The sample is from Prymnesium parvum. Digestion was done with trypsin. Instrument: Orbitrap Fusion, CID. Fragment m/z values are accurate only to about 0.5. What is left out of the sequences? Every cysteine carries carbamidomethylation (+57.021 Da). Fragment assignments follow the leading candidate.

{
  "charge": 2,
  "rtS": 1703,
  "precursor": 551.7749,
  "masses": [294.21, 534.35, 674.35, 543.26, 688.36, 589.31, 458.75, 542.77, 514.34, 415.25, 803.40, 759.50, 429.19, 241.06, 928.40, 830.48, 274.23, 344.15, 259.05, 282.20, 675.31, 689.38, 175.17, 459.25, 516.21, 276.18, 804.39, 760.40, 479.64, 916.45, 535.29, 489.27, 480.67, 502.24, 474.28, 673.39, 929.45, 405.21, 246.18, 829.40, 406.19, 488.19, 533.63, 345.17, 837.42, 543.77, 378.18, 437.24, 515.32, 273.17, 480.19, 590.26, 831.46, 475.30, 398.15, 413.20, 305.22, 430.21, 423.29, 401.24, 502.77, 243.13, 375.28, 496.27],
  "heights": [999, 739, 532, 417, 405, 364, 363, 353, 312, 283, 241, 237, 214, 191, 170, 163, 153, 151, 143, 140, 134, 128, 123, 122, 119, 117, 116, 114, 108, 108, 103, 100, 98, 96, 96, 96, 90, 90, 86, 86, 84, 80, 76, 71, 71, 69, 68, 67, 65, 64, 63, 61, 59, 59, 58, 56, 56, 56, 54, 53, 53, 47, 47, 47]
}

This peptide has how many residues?
Residues: 11.

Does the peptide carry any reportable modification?
Nope.

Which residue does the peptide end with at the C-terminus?
Arginine, R.

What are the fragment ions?
  688.36 y6
  589.31 y5
  542.77 prec-H2O(2+)
  514.34 b6
  415.25 b5
  759.50 y7
  928.40 b10
  830.48 y8
  274.23 y2
  344.15 b4
  689.38 y6 iso1
  175.17 y1
  760.40 y7 iso1
  474.28 y4
  929.45 b10 iso1
  829.40 b9
  515.32 b6 iso1
  273.17 b3
  590.26 y5 iso1
  831.46 y8 iso1
  398.15 b5-NH3
  496.27 b6-H2O

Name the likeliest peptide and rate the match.
GSQAAVDEAVR
Conf.: near certain, 99%

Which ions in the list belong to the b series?
b3, b4, b5, b6, b9 and b10.

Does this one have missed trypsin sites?
No.

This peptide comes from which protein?
K Homology domain-containing protein (AB1Y20_003563, A0AB34J7B5), residues 1139 to 1149.

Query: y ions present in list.
y1, y2, y4, y5, y6, y7 and y8.